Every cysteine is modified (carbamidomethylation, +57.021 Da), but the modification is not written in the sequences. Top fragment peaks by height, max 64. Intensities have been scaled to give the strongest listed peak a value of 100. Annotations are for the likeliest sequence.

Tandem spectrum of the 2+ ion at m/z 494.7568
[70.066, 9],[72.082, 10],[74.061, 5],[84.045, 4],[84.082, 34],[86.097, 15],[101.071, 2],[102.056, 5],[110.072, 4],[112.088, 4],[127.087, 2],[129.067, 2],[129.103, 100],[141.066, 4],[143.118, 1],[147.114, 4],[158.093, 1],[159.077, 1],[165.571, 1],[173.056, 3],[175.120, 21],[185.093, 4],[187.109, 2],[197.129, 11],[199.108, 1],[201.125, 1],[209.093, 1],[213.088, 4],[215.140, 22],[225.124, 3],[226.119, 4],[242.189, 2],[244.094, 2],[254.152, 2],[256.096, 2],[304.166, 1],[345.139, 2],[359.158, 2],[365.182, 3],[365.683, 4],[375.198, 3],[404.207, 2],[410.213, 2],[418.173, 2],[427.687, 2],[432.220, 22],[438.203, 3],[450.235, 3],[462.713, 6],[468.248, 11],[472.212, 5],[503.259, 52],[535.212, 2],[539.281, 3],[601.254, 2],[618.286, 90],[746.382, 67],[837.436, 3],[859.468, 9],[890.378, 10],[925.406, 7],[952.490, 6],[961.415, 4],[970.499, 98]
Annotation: y1 = 175.120, y2 = 304.166, y3 = 375.198, y4 = 432.220, y5 = 503.259, y6 = 618.286, y7 = 746.382, y8 = 859.468, y1-NH3 = 158.093, y6-NH3 = 601.254, y7-NH3 2+ = 365.182, b2-H2O = 225.124, b4-H2O = 468.248, b5-H2O = 539.281, a1 = 102.056, a2 = 215.140, internal AG-CO = 101.071, internal AG = 129.067, internal LK = 242.189, internal DAG = 244.094, immonium E-H2O = 84.045, immonium K-NH3 = 84.082, immonium L/I = 86.097, immonium R-NH3 = 112.088
Interpretation: ELKDAGAER, high, 99%
Theoretical neutral mass: 987.4985 Da
Precursor error: +0.5 ppm
Intensity explained: 53%
Backbone bonds with an ion: 8 of 8
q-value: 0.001
Taxon: Enterobacter cloacae
Measured neutral mass: 987.499 Da
Residues whose order the peaks leave open: none

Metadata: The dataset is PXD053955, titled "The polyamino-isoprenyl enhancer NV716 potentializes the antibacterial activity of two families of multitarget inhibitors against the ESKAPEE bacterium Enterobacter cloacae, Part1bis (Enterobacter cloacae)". Organism(s): Enterobacter cloacae. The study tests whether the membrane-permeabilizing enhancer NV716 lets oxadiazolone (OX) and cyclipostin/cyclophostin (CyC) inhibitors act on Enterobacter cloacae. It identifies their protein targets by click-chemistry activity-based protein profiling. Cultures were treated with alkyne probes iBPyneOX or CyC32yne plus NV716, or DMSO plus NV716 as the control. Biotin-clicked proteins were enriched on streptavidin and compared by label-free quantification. Experimental condition: strain: ATCC 23355; material: cell lysate; extract: streptavidin enrichment of click-labelled proteins. Peptides were produced with trypsin as the protease. The peptides were measured on Q Exactive Plus. Peaks come from MaxQuant's processed lists, in which most multiply charged fragments are given as 1+.